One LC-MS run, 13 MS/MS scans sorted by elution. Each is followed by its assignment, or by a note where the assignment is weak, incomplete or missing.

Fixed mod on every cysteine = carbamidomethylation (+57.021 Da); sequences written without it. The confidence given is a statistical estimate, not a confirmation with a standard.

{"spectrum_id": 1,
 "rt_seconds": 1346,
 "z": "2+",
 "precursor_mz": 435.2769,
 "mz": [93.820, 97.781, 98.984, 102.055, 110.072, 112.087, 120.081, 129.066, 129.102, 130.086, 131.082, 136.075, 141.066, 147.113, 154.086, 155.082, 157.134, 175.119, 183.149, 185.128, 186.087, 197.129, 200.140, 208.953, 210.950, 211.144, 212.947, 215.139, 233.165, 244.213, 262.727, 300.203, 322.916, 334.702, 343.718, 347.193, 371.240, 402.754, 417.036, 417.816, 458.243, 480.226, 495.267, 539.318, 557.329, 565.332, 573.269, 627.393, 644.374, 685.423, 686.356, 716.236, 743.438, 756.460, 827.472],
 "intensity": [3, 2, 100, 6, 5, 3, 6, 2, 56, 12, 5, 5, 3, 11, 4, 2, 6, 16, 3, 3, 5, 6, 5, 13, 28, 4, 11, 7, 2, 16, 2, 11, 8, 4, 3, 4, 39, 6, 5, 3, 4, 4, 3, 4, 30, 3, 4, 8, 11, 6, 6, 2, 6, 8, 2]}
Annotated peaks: {"y1": 147.113, "y3": 347.193, "y5": 557.329, "y6": 685.423, "y7": 756.460, "b2": 185.128, "y1-H2O": 129.102, "y1-NH3": 130.086, "y5-H2O": 539.318, "y6-NH3^2": 334.702, "b4-NH3^2": 197.129, "a2": 157.134, "Imm-E": 102.055}
Best candidate: LAKPLAEK
Estimated confidence: probable
Intensity explained: 29%; Bonds covered: 5 of 7; Taxon: Entamoeba histolytica

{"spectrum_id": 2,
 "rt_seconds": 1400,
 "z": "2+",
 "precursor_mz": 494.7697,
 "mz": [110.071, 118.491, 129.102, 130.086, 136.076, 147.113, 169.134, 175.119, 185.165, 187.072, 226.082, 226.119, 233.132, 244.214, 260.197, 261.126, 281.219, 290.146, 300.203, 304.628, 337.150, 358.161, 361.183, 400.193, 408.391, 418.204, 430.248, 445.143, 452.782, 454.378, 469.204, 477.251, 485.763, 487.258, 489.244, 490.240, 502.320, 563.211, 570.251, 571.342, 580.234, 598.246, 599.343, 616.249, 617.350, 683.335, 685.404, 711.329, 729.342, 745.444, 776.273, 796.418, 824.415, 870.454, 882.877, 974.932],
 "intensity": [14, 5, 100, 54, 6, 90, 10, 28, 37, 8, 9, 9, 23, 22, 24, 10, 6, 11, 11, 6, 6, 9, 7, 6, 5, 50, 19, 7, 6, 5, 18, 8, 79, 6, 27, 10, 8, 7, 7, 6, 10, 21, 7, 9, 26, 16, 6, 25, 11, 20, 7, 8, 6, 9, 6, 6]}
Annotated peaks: {"y1": 147.113, "y2": 260.197, "y4": 502.320, "y5": 617.350, "y6": 745.444, "y7^2": 430.248, "b6": 729.342, "y1-H2O": 129.102, "y1-NH3": 130.086, "y5-H2O": 599.343, "b2-H2O": 226.082, "b4-H2O": 469.204, "b5-H2O": 598.246, "b6-H2O": 711.329, "b7-H2O": 824.415, "prec-H2O^2": 485.763, "internal DEI": 358.161}
Best candidate: ENKDEIIK
Estimated confidence: confident
Intensity explained: 54%; Bonds covered: 6 of 7; Taxon: Entamoeba histolytica

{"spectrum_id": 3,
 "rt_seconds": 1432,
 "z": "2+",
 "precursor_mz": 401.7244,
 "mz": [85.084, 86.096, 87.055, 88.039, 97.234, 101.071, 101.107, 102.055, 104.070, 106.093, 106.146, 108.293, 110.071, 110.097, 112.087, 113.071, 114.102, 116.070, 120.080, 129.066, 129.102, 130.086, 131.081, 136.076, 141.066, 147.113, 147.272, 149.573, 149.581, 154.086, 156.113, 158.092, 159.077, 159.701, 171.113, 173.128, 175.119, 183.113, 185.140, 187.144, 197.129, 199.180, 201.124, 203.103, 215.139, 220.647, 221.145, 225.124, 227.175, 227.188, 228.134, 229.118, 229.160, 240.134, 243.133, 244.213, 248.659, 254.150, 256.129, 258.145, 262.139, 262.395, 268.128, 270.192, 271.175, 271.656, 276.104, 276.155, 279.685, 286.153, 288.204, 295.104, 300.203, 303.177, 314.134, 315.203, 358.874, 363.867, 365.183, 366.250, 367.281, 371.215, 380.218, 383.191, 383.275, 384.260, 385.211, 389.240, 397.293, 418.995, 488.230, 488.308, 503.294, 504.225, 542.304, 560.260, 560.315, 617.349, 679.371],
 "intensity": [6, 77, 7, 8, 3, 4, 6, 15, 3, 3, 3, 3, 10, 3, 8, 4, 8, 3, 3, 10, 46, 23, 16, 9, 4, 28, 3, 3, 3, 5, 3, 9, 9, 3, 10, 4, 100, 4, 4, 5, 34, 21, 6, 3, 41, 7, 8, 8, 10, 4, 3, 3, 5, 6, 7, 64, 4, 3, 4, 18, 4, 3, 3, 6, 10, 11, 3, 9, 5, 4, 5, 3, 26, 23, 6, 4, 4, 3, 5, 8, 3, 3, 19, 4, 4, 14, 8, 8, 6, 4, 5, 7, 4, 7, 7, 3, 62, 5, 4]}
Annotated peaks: {"y1": 175.119, "y2": 303.177, "y4": 503.294, "y5": 560.315, "b2": 243.133, "y1-NH3": 158.092, "y2-NH3": 286.153, "y5-H2O": 542.304, "y5-H2O^2": 271.656, "b2-H2O": 225.124, "b4-H2O": 383.191, "a1": 102.055, "a2": 215.139, "internal GTV-H2O": 240.134, "internal GTV": 258.145, "Imm-L/I": 86.096, "Imm-Q": 101.071, "Imm-R-NH3": 112.087}
Best candidate: EIGTVQR
Estimated confidence: possible

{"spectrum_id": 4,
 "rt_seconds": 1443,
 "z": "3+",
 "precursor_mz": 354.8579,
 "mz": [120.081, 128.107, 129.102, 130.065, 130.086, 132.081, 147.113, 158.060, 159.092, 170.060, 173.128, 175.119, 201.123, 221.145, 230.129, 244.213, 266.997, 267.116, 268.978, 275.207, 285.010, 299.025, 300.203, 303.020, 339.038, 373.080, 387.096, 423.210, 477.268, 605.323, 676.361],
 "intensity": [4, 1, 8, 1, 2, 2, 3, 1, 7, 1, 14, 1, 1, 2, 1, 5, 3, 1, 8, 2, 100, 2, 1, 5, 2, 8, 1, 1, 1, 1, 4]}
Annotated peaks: {"y1": 147.113, "y2": 275.207, "y4": 477.268, "y5": 605.323, "y6": 676.361, "b2": 201.123, "y1-H2O": 129.102, "y1-NH3": 130.086, "y4-H2O^2": 230.129, "y7-NH3^2": 423.210, "a2": 173.128, "Imm-W": 159.092}
Best candidate: TVWAQSDKK
Estimated confidence: confident
Intensity explained: 23%; Bonds covered: 6 of 8; Taxon: Entamoeba histolytica

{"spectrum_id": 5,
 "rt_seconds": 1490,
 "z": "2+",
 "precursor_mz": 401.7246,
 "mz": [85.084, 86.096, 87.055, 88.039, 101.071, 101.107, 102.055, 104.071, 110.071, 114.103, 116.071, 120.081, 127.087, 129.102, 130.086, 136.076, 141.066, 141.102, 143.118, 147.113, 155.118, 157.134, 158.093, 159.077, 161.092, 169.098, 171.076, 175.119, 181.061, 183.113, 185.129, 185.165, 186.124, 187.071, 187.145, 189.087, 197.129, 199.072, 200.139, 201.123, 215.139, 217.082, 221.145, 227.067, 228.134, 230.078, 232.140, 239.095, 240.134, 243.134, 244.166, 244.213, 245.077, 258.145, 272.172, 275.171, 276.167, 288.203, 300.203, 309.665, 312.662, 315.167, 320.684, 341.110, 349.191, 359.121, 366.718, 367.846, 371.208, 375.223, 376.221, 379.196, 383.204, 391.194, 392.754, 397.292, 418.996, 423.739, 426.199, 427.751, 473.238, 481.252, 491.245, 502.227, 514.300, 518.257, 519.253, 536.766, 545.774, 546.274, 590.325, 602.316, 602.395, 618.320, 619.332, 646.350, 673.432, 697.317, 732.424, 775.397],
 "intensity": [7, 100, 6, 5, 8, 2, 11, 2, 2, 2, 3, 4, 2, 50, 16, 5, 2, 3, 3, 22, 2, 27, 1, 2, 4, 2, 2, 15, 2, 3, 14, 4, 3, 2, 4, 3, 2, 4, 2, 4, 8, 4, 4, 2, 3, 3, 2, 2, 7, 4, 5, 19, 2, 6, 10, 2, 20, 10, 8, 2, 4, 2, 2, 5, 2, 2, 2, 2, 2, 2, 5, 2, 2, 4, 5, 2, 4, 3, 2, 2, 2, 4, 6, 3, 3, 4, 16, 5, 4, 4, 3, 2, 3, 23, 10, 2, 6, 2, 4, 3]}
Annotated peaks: {"y1": 175.119, "y2": 276.167, "y3": 391.194, "y4": 519.253, "y5": 618.320, "y5^2": 309.665, "b2": 185.129, "y1-NH3": 158.093, "y4-NH3": 502.227, "a2": 157.134, "Imm-L/I": 86.096, "Imm-D": 88.039, "Imm-Q": 101.071}
Best candidate: ALVQDTR
Estimated confidence: likely

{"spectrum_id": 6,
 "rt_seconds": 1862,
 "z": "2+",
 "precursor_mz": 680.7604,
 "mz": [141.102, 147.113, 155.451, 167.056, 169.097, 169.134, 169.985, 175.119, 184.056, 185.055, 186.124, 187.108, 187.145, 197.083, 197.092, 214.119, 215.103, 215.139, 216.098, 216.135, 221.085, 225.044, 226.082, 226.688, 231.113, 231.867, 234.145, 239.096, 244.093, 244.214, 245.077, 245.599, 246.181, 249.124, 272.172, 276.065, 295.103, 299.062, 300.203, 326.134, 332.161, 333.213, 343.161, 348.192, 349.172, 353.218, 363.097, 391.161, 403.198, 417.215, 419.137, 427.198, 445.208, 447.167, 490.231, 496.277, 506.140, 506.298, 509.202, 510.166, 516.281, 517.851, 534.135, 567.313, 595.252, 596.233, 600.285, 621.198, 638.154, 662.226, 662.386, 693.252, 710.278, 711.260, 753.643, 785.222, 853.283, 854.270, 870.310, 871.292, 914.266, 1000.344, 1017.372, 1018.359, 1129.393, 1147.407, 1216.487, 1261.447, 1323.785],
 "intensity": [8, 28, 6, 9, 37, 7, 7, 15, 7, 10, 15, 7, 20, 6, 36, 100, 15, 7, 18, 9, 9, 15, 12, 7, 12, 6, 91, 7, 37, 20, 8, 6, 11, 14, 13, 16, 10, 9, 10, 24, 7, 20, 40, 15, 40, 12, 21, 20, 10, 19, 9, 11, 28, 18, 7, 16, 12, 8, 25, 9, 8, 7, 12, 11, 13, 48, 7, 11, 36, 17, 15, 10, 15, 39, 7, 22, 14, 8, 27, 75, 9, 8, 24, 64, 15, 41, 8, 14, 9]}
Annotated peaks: nothing assigned
Best candidate: unknown

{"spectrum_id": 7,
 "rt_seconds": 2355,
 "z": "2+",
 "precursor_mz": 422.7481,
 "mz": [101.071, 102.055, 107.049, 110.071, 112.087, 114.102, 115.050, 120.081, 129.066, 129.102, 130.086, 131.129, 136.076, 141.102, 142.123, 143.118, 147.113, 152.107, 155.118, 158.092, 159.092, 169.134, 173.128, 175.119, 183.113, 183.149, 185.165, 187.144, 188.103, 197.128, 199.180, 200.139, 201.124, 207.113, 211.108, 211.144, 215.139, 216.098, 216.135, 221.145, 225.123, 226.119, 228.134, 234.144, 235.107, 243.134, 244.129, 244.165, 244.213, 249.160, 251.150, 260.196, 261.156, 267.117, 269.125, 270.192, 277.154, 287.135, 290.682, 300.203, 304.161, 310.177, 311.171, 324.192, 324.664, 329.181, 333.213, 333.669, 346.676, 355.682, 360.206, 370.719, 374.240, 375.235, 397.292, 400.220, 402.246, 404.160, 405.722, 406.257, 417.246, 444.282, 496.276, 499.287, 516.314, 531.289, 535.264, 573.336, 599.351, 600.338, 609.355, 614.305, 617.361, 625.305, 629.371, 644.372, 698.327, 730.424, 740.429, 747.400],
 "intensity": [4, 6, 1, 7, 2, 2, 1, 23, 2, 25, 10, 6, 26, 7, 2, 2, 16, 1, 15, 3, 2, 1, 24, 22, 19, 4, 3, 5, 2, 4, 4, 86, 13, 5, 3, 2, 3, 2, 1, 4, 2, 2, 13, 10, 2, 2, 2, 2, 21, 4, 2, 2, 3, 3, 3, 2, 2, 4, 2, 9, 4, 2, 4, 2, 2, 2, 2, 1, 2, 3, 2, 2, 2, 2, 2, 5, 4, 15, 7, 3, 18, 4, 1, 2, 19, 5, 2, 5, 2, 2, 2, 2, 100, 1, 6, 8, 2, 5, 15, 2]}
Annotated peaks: {"y1": 175.119, "y2": 304.161, "y3": 417.246, "y4": 516.314, "y5": 617.361, "b2": 228.134, "b3": 329.181, "y1-NH3": 158.092, "y2-NH3": 287.135, "y3-NH3": 400.220, "y4-NH3": 499.287, "y5-H2O": 599.351, "y5-NH3": 600.338, "b2-NH3": 211.108, "b3-H2O": 311.171, "a2": 200.139, "Imm-E": 102.055, "Imm-R-NH3": 112.087}
Best candidate: NITVIER
Estimated confidence: probable
Intensity explained: 41%; Bonds covered: 5 of 6; Taxon: Entamoeba histolytica

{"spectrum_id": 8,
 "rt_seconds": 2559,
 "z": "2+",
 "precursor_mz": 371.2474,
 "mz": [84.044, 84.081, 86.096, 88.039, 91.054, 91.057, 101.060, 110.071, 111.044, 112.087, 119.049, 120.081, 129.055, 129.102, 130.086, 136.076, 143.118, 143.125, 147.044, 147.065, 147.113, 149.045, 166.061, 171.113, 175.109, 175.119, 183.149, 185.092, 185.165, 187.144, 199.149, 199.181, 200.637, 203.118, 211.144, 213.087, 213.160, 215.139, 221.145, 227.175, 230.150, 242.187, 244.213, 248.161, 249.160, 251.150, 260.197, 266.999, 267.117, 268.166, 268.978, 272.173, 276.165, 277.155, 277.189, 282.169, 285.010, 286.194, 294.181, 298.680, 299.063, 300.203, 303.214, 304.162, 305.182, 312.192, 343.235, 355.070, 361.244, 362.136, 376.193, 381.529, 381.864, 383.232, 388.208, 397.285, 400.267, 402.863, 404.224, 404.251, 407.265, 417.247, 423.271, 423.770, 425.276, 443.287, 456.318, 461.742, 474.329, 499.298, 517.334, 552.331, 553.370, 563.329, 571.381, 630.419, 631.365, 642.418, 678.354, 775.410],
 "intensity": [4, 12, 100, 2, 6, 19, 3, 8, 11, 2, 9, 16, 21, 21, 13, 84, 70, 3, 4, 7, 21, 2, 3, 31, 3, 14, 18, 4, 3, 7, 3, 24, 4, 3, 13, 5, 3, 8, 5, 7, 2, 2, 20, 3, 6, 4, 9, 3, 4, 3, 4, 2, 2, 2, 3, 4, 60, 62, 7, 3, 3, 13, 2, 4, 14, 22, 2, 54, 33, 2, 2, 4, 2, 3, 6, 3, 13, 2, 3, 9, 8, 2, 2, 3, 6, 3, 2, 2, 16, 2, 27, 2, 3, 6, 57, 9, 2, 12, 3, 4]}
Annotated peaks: {"y1": 147.113, "y2": 260.197, "y3": 361.244, "y4": 474.329, "y5": 571.381, "y5^2": 286.194, "y6": 642.418, "b2": 171.113, "b3": 268.166, "y1-H2O": 129.102, "y1-NH3": 130.086, "y2-H2O": 242.187, "y3-H2O": 343.235, "y4-H2O": 456.318, "y5-H2O": 553.370, "y5-H2O^2": 277.189, "a2": 143.118, "internal PIT-H2O": 294.181, "internal PIT": 312.192, "internal APIT": 383.232, "internal PITL": 425.276, "Imm-K-NH3": 84.081, "Imm-L/I": 86.096}
Best candidate: VAPITLK
Estimated confidence: probable
Intensity explained: 44%; Bonds covered: 6 of 6

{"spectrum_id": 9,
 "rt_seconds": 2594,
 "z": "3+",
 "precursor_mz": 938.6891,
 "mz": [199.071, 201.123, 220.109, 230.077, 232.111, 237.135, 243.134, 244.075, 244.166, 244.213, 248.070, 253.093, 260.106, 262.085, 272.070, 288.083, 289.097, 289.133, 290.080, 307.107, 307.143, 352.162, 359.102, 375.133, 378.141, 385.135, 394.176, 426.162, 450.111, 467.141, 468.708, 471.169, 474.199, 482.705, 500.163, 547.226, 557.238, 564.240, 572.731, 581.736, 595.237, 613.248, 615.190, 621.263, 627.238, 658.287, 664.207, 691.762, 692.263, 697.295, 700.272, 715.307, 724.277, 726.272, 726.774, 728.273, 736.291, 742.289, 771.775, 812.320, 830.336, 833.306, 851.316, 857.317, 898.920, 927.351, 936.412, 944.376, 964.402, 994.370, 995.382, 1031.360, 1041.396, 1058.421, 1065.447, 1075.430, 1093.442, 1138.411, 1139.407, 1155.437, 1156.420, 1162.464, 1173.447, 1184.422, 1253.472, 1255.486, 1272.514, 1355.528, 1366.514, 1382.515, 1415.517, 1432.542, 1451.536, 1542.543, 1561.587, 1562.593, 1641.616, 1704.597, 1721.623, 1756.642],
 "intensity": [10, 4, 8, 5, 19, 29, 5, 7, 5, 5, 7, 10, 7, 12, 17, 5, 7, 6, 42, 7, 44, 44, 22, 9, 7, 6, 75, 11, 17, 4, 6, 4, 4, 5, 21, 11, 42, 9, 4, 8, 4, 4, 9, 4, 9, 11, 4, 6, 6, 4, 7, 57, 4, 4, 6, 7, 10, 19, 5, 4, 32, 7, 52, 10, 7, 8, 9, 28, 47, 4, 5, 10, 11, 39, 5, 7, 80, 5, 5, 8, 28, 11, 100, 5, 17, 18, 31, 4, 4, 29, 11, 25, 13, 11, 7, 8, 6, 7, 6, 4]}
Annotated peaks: nothing assigned
Best candidate: unidentified

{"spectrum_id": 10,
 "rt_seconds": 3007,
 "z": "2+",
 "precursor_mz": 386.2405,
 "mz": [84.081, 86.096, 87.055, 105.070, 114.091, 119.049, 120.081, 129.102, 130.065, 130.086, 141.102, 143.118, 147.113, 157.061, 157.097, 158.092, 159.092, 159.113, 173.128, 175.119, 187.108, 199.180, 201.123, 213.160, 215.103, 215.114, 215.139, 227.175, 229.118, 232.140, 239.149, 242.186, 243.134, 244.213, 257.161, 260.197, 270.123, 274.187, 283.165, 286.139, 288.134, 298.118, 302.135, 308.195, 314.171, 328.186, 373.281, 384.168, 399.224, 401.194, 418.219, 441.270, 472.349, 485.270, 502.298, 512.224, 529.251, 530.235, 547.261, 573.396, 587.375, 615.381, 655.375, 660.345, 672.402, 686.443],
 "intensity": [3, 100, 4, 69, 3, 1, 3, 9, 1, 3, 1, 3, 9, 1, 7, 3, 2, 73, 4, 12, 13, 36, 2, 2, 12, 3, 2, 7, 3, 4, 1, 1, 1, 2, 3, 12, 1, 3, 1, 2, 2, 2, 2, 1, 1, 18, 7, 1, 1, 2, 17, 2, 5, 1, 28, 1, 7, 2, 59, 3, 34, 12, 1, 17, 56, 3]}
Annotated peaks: {"y1": 175.119, "y2": 274.187, "y4": 502.298, "y5": 615.381, "y5^2": 308.195, "y6": 672.402, "b2": 157.097, "y1-NH3": 158.092, "y2-NH3": 257.161, "y4-NH3": 485.270, "y6-NH3": 655.375, "a2": 129.102, "a3": 242.186, "internal GID": 286.139, "internal DIV": 328.186, "internal GIDI": 399.224, "internal IDIV": 441.270, "Imm-L/I": 86.096}
Best candidate: VGIDIVR
Estimated confidence: probable
Intensity explained: 37%; Bonds covered: 5 of 6; Taxon: Entamoeba histolytica

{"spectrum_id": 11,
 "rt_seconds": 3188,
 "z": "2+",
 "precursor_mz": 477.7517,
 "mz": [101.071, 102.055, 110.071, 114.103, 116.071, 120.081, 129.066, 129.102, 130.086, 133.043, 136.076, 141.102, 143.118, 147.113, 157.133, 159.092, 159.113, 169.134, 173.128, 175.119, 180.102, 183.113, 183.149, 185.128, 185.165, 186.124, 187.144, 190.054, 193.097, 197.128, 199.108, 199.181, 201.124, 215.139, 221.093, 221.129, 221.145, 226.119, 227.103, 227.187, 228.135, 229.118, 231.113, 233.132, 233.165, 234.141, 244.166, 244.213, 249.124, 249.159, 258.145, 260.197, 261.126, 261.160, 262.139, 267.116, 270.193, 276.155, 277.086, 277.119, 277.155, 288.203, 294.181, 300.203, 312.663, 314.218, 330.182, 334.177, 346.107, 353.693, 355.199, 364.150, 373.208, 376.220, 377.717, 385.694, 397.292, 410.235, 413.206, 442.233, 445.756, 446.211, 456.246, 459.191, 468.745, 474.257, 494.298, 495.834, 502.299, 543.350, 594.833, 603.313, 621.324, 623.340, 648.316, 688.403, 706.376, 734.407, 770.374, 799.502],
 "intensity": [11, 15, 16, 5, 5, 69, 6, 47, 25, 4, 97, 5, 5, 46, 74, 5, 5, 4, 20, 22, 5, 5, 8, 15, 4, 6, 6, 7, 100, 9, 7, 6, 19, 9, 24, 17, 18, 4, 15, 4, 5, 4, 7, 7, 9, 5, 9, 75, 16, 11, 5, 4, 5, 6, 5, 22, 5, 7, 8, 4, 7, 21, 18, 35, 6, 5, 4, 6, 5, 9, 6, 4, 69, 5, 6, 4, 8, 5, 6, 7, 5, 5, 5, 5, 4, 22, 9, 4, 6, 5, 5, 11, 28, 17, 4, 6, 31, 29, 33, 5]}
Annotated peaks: {"y1": 147.113, "y2": 276.155, "y3": 373.208, "y4": 474.257, "y5": 621.324, "y6": 734.407, "b2": 221.093, "b3": 334.177, "y1-H2O": 129.102, "y1-NH3": 130.086, "y2-H2O": 258.145, "y3-H2O": 355.199, "y4-H2O": 456.246, "y4-NH3^2": 229.118, "y5-H2O": 603.313, "a2": 193.097, "prec-H2O^2": 468.745, "Imm-E": 102.055, "Imm-F": 120.081, "Imm-Y": 136.076}
Best candidate: GYLFTPEK
Estimated confidence: probable
Intensity explained: 42%; Bonds covered: 6 of 7; Taxon: Entamoeba histolytica

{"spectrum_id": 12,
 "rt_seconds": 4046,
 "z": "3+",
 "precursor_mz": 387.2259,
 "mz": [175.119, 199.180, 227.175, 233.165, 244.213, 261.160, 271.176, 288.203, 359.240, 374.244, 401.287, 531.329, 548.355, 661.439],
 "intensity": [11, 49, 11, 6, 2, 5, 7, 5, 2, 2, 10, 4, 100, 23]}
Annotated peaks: {"y1": 175.119, "y2": 288.203, "y3": 401.287, "y5": 661.439, "y2-NH3": 271.176, "internal FII": 374.244}
Best candidate: HTLM[Oxidation]FIILR
Estimated confidence: probable
Intensity explained: 24%; Bonds covered: 4 of 8

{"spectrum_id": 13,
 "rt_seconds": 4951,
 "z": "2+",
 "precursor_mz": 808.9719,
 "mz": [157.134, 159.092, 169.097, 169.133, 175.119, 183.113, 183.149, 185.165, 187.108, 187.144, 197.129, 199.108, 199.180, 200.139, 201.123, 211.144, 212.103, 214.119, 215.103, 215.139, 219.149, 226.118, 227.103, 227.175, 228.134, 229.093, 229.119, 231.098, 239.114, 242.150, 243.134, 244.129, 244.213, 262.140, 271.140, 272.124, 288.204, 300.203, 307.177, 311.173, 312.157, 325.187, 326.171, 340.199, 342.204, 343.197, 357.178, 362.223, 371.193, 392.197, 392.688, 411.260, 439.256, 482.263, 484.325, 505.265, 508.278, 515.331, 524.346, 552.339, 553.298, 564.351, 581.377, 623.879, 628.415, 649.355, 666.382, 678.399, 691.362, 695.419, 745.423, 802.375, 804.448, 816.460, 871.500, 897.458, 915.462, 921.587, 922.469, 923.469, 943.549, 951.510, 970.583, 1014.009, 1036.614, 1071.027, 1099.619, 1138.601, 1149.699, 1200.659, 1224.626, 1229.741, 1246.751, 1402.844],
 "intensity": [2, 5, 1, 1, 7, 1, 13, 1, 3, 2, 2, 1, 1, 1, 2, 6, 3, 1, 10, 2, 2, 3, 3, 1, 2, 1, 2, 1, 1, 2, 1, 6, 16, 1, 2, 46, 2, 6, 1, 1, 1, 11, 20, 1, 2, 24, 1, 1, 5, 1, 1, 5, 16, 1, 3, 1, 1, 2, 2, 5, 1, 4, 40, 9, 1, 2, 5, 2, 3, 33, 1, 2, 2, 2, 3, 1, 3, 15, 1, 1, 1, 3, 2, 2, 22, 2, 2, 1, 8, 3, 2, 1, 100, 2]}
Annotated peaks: nothing assigned
Best candidate: no confident match

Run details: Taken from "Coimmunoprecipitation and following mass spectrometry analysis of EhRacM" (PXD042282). Taxonomy: Entamoeba histolytica HM-1:IMSS. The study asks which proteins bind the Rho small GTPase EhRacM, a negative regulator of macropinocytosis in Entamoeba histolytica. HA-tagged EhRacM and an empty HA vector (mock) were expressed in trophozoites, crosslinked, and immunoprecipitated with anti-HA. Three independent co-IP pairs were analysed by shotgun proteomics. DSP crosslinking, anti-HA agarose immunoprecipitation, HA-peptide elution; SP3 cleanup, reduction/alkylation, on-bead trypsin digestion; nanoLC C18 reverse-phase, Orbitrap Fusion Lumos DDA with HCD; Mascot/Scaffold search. Sample conditions: strain: HM-1:IMSS; material: trophozoites; genotype: empty vector (pEhEx-HA mock); treatment: DSP crosslinking; medium: BIS medium; extract: anti-HA co-immunoprecipitation eluate. The protease used was trypsin. For these measurements the instrument was Orbitrap Fusion Lumos.